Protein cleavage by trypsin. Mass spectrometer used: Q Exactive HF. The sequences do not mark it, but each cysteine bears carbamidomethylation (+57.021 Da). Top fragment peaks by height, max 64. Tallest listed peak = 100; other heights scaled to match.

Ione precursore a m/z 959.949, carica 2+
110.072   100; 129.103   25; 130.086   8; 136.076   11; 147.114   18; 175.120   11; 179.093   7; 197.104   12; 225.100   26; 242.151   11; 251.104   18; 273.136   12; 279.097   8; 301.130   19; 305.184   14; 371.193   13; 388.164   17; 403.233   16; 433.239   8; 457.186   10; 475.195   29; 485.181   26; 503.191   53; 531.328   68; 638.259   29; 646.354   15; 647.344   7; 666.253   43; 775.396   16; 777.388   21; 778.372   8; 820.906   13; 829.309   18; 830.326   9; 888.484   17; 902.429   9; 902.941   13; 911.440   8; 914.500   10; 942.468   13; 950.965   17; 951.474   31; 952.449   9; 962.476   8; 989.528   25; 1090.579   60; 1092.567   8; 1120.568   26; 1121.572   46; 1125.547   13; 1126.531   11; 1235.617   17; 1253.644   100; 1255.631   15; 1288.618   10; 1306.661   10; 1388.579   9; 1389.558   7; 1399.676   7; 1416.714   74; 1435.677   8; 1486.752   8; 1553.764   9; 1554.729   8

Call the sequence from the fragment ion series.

Precursor record: m/z 959.949 | charge 2+ | neutral mass 1917.883 Da.

y ladder as read from the C-terminus, with water plus a proton (19.018) as the base:
y1 147.114: +128.096 = K
y 531.328: +384.214 = a gap (residues unknown)
y 646.354: +115.026 = D
y 775.396: +129.042 = a mass that would fit E
y 888.484: +113.088 = L/I
y 989.528: +101.044 = T
y 1090.579: +101.051 = T
y 1253.644: +163.065 = Y
y 1416.714: +163.070 = Y
y 1553.764: +137.050 = H
Remaining mass between the last y ion and MH+: 365.13 = a gap (residues unknown)

Starting from a proton (1.007), the b series reads from the N-terminus:
b2 279.097: +278.090 = a gap that fits D + Y, or F + M, or M + M(+15.99) (order open)
b4 503.191: +224.094 = a gap that fits H + S (order open)
b5 666.253: +163.062 = Y
b6 829.309: +163.056 = Y

b 279.097 plus y 1553.764 differs from the neutral mass plus two protons by 87.04 = S

Combined: [278.090 Da]SHYYTTL[129.042 Da]D[384.214 Da]K. These steps give only the mass of each gap. L is written for L/I.

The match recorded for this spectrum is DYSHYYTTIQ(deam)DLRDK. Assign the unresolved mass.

Gap 278.090 -> DY (278.090)
Gap 129.042 -> Q(deam) (129.043)
Gap 384.214 -> LRD (384.212)
The peptide's calculated mass is 1917.874 Da.

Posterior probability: 0.98
Fragment matches: 147.11: y1+; 531.33: y4+; 646.35: y5+; 775.40: y6+; 888.48: y7+; 989.53: y8+; 1090.58: y9+; 1253.64: y10+; 1416.71: y11+; 1553.76: y12+; 777.39: y12++; 820.91: y13++; 902.43: y14++; 279.10: b2+; 503.19: b4+; 666.25: b5+; 829.31: b6+; 1388.58: b11+; 129.10: y1-H2O+; 130.09: y1-NH3+; 1235.62: y10-H2O+; 1399.68: y11-NH3+; 485.18: b4-H2O+; 251.10: a2+; 475.20: a4+; 638.26: a5+; 197.10: internal-SH-CO; 225.10: internal-SH; 273.14: internal-HY-CO; 301.13: internal-HY; 388.16: internal-YSH; 110.07: H immonium; 136.08: Y immonium